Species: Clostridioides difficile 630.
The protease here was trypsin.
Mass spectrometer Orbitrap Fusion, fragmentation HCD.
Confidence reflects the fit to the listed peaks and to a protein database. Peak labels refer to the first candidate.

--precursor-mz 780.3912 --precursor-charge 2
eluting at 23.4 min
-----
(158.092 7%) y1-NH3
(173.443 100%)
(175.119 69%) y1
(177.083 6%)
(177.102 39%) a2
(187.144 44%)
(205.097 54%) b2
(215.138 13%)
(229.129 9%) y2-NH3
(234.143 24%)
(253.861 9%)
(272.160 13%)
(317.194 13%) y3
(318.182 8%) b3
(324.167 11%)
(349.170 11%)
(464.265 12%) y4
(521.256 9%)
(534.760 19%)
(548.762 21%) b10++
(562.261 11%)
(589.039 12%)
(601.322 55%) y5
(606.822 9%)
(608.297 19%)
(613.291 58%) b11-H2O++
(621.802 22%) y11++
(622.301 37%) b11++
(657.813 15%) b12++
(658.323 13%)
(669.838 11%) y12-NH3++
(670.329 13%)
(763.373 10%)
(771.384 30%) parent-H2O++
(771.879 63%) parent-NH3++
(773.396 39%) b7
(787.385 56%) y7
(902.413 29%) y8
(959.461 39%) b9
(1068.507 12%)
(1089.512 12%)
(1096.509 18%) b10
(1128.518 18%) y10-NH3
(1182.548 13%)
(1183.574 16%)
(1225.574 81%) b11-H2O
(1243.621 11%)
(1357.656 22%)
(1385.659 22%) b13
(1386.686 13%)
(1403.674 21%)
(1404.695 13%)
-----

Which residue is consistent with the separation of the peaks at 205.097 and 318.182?
Peak-to-peak difference 113.085; matches leucine or isoleucine (L/I), residue mass 113.084.

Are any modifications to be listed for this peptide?
Nope.

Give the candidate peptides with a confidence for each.
GFLPSRDGEHFAAR
Confidence: confident, 99%

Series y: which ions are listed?
y1, y3, y4, y5, y7, y8 and y11.

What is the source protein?
Nitrite and sulfite reductase subunit (CD630_17960, Q187A4), residues 16 to 29.

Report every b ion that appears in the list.
b2, b3, b7, b9, b10, b11, b12 and b13.